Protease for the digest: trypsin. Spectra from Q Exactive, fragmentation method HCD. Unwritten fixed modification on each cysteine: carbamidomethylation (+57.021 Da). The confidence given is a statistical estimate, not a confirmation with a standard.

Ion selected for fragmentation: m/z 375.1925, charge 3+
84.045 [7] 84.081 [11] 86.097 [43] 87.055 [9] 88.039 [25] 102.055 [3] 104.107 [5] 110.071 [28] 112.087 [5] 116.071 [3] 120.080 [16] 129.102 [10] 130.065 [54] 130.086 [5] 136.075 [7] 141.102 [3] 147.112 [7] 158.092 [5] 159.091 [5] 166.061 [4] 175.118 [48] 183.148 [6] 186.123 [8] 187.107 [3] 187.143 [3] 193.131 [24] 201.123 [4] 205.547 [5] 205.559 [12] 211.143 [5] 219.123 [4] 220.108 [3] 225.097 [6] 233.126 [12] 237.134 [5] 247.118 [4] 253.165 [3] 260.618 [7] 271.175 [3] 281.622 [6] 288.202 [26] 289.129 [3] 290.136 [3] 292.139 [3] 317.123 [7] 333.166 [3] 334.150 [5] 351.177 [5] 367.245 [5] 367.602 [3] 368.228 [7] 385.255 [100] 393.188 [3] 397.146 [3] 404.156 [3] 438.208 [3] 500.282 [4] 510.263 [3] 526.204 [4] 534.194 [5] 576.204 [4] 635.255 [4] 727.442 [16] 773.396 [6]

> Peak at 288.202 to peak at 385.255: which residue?
Taking the difference yields 97.053, in agreement with proline (P), residue mass 97.053.

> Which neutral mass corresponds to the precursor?
1122.556 Da, from (m/z − 1.00728) × 3.

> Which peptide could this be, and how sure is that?
NVHSWDPLR (0.99)

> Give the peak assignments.
86.097: Imm-L/I, 87.055: a1, 88.039: Imm-D, 110.071: Imm-H, 112.087: Imm-R-NH3, 158.092: y1-NH3, 159.091: Imm-W, 175.118: y1, 183.148: int. PL-CO, 186.123: a2, 193.131: y3(2+), 211.143: int. PL, 225.097: int. HS, 237.134: int. VH, 271.175: y2-NH3, 288.202: y2, 333.166: b3-H2O, 334.150: b3-NH3, 351.177: b3, 367.245: y3-H2O, 368.228: y3-NH3, 385.255: y3, 438.208: b4, 500.282: y4, 526.204: int. HSWD, 773.396: y6

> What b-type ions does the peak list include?
b3 and b4.

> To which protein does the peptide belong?
NLR family member X1 (Nlrx1, Q3TL44), residues 920 to 928.

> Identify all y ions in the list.
y1, y2, y3, y4 and y6.